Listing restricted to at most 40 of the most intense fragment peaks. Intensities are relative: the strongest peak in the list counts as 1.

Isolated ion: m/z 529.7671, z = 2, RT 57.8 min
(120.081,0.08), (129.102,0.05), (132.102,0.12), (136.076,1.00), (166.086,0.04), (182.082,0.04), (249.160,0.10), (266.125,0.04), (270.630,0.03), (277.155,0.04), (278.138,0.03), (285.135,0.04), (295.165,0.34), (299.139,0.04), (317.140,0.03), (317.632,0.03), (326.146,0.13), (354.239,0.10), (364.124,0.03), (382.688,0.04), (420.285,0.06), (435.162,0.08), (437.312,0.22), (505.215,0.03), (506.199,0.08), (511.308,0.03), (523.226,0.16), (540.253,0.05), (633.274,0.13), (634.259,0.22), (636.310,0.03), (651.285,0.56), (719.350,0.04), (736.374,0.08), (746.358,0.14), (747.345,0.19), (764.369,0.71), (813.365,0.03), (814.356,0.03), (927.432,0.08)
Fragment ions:
132.102	y1
295.165	y2
266.125	b2
523.226	b5
651.285	b6
326.146	b6++
764.369	b7
382.688	b7++
927.432	b8
277.155	y2-H2O
364.124	b3-NH3
435.162	b4-NH3
505.215	b5-H2O
506.199	b5-NH3
633.274	b6-H2O
634.259	b6-NH3
317.140	b6-H2O++
317.632	b6-NH3++
746.358	b7-H2O
747.345	b7-NH3
736.374	a7
136.076	imm(Y)
Match: QHDAAQLYL (confidence 0.99)
Calculated monoisotopic mass: 1057.5193 Da
Share of listed intensity explained: 80%
Bonds covered: 5 of 8
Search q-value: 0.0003
From protein: Ubl carboxyl-terminal hydrolase 18 (USP18, Q9UMW8)
Position in protein: 137-145
Protein's organism: Homo sapiens
Observed mass: 1057.520 Da
Residues whose order the peaks leave open: Q1-H2, D3-A5

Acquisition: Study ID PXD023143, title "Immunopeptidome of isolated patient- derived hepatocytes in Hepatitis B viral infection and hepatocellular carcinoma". The biological source of the sample is Homo sapiens. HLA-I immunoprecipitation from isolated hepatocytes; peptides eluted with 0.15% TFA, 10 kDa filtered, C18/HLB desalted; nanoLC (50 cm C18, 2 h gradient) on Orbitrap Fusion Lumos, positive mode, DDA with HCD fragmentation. Sample details: extract: HLA-I bound peptides (immunoprecipitation). The peptides went into the measurement without being digested by a protease. The instrument was Orbitrap Fusion Lumos, and the fragmentation method was HCD.